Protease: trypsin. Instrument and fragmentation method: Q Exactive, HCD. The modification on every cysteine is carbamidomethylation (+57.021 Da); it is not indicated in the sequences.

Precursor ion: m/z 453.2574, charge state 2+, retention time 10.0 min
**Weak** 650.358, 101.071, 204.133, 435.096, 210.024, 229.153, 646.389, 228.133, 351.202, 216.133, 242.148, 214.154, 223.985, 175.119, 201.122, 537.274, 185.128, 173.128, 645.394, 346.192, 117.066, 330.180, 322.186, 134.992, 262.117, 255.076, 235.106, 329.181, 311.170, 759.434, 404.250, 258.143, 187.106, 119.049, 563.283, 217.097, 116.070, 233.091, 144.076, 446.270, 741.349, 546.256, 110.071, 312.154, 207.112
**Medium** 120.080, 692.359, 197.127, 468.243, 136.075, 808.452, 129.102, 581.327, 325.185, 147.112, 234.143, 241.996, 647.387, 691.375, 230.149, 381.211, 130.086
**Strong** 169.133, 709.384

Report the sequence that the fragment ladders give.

The precursor ion (m/z 453.2574, charge 2+) has a neutral mass of 904.500 Da.

Series: y; read from: C-terminus; start: water plus a proton (19.018):
y1 147.112: +128.094 = K
y2 234.143: +87.031 = S
y3 381.211: +147.068 = F
y4 468.243: +87.032 = S
y5 581.327: +113.084 = L/I
y6 709.384: +128.057 = Q
y7 808.452: +99.068 = V
Taking the last y ion from MH+ leaves 97.06 = P

The b ladder begins at 1.007 (a proton) and is read from the N-terminus:
b2 197.127: +196.120 = a gap that could be P + V
b3 325.185: +128.058 = Q

The match is PVQISFSK (calculated mass 904.502 Da). Note that the steps do not separate L from I.

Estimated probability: 99%
Identified fragments:
ion	m/z
a2	169.133
y6	709.384
Imm-F	120.080
y6-NH3	692.359
b2	197.127
y4	468.243
y7	808.452
y1-H2O	129.102
y5	581.327
b3	325.185
y1	147.112
y2	234.143
y6-H2O	691.375
y3	381.211
y1-NH3	130.086
Imm-Q	101.071
internal VQ	228.133
y2-H2O	216.133
internal QI	242.148
internal QI-CO	214.154
internal IS	201.122
internal IS-CO	173.128
y6-H2O++	346.192
internal SF	235.106
internal QIS	329.181
internal QIS-H2O	311.170
internal SF-H2O	217.097
internal SF-CO	207.112